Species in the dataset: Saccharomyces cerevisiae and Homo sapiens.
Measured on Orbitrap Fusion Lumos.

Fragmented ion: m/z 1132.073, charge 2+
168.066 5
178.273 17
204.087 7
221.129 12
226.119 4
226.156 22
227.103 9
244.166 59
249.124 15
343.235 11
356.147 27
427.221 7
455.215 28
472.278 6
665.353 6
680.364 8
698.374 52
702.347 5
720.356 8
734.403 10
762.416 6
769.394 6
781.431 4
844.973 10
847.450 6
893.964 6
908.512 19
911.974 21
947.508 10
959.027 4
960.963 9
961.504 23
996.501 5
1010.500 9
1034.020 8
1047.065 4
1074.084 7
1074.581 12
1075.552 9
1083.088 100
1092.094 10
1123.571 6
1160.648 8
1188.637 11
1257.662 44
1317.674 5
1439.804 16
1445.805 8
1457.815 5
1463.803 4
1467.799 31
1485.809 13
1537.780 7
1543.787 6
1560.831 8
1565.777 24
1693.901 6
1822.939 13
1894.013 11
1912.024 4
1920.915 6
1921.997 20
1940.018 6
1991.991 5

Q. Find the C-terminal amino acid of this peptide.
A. The residue is lysine (K).

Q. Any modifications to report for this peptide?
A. Yes, the peptide carries phosphorylation on S11.

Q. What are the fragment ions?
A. a2 221.129, y2-H2O 226.156, internal PE 227.103, y2 244.166, b2 249.124, y3 343.235, internal PEE 356.147, internal PEEV 455.215, y4 472.278, internal PIPEEV 665.353, y6-H2O 680.364, y6 698.374, b6-H2O 702.347, b6 720.356, b13-H3PO4(2+) 734.403, y15-H3PO4(2+) 844.973, b15-H3PO4(2+) 847.450, y15(2+) 893.964, y8 908.512, b16-H3PO4(2+) 911.974, y17-H3PO4(2+) 959.027, b16(2+) 960.963, b17-H3PO4(2+) 961.504, b17(2+) 1010.500, b9 1075.552, prec-H3PO4(2+) 1083.088, prec-NH3(2+) 1123.571, a10 1160.648, b10 1188.637, b11-H3PO4 1257.662, y13-H3PO4 1445.805, b13-H3PO4 1467.799, a13 1537.780, y13 1543.787, y14-H3PO4 1560.831, b13 1565.777, b15-H3PO4 1693.901, b16-H3PO4 1822.939, b16 1920.915, b17-H3PO4 1921.997

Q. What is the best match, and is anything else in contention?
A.
#1 TFLDKDAQRLS(ph)PIPEEVPK: confident

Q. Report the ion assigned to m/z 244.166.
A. The identity of the m/z 244.166 peak is y2: the last 2 residues (PK), charge 1+.

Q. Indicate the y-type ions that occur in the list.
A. y2, y3, y4, y6, y8, y13 and y15.

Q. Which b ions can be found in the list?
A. b2, b6, b9, b10, b13, b16 and b17.

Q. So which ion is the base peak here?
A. The ion prec-H3PO4(2+) gives the peak at m/z 1083.088; it corresponds to the whole peptide after loss of phosphoric acid.